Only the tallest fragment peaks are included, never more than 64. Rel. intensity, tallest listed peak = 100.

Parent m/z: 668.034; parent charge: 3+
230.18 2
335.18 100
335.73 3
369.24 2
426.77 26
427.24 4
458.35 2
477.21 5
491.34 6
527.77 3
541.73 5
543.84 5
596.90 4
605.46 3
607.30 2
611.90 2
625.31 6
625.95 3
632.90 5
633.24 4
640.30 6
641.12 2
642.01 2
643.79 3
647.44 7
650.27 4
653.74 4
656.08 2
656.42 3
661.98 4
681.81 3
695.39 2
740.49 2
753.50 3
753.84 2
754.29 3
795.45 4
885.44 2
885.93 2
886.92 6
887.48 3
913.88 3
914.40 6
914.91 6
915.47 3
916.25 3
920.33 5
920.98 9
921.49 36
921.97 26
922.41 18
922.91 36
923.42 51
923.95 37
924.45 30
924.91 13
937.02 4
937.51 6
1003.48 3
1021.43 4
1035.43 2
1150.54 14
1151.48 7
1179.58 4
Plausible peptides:
1. (tmtpro)-K(tmtpro)DFSYLGSYGTR, 90%
Modified residues: a TMTpro tag on the N-terminus and a TMTpro tag on K1 | Elemental formula: C79[13C]14H142N18[15N]4O26 | Monoisotopic mass: 2001.0817 Da | Share of listed intensity explained: 11% | Bonds covered: 5 of 11 | Species: Streptomyces formicae | Measured neutral mass: 2001.080 Da | Stretches of unproven order: S4-Y5, G7-R12
Peak annotations: b2²⁺ (426.77) | y11²⁺ (633.24) | y6 (640.30) | y6 iso1 (641.12) | y7 (753.50) | y9 (1003.48) | y10 (1150.54) | y10 iso1 (1151.48)

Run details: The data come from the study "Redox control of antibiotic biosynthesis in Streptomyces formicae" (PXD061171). Sampled organism(s): Streptomyces formicae. Conditions of this sample: material: whole-cell biomass; medium: SFM agar; time: 5 days growth. Enzyme: trypsin. The peptide ions were fragmented by CID; the mass spectrometer was Orbitrap Eclipse. Expect fragment mass errors of up to 0.5 m/z.